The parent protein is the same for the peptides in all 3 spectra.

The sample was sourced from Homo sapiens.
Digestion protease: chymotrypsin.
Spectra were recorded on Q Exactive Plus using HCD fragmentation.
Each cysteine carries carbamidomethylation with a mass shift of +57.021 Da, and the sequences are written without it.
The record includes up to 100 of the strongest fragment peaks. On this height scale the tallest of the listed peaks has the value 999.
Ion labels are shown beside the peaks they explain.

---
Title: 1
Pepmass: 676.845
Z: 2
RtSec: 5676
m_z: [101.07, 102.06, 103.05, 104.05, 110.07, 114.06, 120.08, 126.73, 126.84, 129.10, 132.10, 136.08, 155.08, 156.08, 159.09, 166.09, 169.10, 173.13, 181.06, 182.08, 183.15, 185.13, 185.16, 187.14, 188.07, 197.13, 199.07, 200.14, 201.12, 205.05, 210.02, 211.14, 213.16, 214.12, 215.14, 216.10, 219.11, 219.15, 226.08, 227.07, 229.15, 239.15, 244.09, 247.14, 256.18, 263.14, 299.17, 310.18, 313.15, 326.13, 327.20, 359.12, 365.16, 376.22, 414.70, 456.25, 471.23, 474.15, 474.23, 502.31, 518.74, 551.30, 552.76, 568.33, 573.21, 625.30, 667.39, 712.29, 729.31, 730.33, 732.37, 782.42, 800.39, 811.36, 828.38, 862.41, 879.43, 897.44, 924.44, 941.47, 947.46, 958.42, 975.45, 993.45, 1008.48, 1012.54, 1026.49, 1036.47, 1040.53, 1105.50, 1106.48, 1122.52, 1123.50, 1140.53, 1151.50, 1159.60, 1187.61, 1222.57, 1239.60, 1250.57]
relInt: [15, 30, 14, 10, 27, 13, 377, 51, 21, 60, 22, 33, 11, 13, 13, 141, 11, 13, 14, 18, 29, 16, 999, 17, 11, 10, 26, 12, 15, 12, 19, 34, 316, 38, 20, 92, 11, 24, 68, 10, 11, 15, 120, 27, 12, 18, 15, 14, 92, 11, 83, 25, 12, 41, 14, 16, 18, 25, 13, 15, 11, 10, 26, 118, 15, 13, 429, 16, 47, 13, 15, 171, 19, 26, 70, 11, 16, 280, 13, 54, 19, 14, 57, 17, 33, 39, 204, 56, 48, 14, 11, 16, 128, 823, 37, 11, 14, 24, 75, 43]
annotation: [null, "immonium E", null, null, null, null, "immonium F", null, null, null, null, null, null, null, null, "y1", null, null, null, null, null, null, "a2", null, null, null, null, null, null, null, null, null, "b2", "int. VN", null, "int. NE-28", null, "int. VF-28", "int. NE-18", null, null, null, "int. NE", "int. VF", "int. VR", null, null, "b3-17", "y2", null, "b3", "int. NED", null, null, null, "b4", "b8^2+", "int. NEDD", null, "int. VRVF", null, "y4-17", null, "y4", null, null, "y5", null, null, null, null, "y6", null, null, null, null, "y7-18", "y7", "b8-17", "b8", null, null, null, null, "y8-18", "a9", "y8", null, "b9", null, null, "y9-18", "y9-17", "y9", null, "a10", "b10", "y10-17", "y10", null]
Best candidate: LVNEDDVRVFF (0.99)

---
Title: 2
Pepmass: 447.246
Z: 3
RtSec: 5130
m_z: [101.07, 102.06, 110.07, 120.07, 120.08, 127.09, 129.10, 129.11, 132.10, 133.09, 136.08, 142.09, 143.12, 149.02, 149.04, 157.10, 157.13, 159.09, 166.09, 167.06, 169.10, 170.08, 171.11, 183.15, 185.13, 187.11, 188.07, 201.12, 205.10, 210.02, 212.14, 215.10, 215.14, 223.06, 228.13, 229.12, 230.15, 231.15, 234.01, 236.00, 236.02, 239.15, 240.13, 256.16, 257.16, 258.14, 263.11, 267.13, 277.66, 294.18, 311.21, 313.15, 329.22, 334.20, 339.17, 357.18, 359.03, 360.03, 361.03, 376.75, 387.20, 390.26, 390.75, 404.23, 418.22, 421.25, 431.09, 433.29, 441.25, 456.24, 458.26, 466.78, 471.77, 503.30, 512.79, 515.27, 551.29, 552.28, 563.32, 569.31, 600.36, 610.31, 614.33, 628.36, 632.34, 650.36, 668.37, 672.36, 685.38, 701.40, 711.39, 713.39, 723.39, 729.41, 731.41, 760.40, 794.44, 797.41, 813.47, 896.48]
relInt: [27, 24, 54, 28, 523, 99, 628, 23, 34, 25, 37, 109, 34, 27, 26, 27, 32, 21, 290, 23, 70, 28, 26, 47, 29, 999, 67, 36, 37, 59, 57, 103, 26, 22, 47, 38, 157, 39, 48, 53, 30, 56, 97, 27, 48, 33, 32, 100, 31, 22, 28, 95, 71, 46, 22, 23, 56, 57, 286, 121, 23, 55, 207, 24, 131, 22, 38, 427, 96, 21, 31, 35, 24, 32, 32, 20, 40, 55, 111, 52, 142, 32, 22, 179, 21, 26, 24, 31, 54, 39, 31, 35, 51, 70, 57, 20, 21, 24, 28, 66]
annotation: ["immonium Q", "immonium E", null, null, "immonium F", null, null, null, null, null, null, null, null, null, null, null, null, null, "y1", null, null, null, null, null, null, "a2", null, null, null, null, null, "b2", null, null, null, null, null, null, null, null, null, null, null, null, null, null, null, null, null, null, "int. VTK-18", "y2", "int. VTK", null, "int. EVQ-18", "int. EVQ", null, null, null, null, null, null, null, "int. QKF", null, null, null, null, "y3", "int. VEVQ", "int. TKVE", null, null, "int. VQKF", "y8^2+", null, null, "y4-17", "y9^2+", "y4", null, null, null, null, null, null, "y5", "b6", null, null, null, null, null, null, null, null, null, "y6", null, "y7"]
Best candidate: DVTKVEVQKFF (0.99)

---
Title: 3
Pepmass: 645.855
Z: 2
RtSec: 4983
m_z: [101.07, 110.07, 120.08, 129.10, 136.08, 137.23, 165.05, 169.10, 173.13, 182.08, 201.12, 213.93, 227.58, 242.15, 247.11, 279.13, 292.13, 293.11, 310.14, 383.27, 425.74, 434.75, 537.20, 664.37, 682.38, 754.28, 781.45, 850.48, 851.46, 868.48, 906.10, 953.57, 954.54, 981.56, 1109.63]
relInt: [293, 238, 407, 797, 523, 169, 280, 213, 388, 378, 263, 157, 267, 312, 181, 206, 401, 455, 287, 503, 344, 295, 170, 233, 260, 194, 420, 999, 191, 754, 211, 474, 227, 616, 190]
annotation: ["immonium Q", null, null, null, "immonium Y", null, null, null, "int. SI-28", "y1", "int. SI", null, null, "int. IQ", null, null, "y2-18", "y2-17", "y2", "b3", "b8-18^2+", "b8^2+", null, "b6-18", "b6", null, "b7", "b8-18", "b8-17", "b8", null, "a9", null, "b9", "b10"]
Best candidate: RIIPDSVSIQY (0.99)

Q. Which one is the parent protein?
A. RNA-binding protein 12B (RBM12B, Q8IXT5).

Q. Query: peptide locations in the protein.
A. LVNEDDVRVFF (165-175), DVTKVEVQKFF (410-420), RIIPDSVSIQY (949-959).

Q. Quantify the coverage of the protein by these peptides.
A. Sequence coverage is 3% (33 of 1001 residues).